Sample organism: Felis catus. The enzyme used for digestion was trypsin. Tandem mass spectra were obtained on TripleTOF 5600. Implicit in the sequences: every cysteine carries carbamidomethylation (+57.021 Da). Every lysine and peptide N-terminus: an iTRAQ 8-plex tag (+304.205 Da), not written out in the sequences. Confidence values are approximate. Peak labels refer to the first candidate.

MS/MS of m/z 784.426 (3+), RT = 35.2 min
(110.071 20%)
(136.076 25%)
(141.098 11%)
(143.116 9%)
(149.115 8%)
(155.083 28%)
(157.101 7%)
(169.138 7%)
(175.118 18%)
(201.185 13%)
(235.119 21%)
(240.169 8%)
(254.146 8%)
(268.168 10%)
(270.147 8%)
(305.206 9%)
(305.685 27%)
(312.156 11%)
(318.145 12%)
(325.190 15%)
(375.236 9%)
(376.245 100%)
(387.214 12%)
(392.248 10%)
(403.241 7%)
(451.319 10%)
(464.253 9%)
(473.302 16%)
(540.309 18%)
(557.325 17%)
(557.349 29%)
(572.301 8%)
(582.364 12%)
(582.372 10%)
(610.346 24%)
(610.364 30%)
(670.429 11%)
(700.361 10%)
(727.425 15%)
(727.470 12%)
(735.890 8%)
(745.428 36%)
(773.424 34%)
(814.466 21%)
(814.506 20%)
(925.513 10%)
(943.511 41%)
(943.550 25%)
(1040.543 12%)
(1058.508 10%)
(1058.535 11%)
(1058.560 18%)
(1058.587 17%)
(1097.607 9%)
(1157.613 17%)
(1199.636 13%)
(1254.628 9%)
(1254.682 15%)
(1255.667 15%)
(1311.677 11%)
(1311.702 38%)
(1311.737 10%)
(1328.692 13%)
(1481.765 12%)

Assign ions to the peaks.
175.12 (y1) | 557.35 (y5) | 670.43 (y6) | 814.47 (y8) | 943.51 (y9) | 1058.54 (y10) | 1157.61 (y11) | 1254.68 (y12) | 1311.70 (y13) | 376.25 (b1) | 473.30 (b2) | 610.36 (b3) | 305.69 (b3(2+)) | 773.42 (b4) | 387.21 (b4(2+)) | 464.25 (b6(2+)) | 1097.61 (b8) | 540.31 (y5-NH3) | 925.51 (y9-H2O) | 1040.54 (y10-H2O) | 582.36 (a3) | 745.43 (a4) | 155.08 (internal-PG) | 235.12 (internal-PH) | 270.15 (internal-PTA) | 312.16 (internal-PVD) | 318.15 (internal-YPG) | 325.19 (internal-PGIG) | 110.07 (imm. H) | 136.08 (imm. Y)

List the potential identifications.
APHYPGIGPVDESGIPTAIR (confidence 99%)

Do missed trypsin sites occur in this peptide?
Zero.

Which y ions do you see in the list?
y1, y5, y6, y8, y9, y10, y11, y12 and y13.

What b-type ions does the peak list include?
b1, b2, b3, b4, b6 and b8.

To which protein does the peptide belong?
Sorbin and SH3 domain containing 2 (SORBS2, A0ABI7X4B2), residues 372 to 391.